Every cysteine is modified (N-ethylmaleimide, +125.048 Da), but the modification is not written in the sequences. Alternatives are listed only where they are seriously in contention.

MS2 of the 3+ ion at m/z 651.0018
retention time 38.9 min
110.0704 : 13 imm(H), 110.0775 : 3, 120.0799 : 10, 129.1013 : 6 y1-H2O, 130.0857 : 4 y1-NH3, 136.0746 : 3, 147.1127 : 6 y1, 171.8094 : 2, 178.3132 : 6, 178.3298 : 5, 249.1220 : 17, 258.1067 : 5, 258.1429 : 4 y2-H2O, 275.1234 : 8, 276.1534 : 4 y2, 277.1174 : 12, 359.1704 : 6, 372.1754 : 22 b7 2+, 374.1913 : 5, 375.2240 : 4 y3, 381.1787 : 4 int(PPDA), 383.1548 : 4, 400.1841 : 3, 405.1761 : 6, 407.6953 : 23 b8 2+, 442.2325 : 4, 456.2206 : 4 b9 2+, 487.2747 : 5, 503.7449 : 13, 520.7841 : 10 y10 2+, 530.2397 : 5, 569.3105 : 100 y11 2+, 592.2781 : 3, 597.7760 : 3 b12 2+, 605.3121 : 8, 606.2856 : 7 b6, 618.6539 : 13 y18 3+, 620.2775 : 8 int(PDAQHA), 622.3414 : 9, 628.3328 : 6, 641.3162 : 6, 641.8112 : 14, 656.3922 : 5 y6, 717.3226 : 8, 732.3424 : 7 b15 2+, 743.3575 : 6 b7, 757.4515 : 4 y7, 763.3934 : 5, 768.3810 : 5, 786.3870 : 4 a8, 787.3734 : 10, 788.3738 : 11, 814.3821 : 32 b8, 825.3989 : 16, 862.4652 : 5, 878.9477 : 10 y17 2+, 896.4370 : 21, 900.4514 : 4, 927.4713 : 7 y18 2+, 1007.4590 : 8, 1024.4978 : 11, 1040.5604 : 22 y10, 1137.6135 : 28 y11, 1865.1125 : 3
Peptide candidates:
1. PPPDAQHAPPADTPAIVEK [almost certain]
Explained intensity: 57%
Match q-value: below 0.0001
Specificity: one end was not made by the enzyme
Order not shown by the fragments: P3-Q6, P10-D12, P14-A15

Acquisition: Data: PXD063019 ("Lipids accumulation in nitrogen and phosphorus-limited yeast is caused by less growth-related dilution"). Species listed for the study: Yarrowia lipolytica and Rhodotorula toruloides. The digestion used trypsin. Fragmentation = HCD.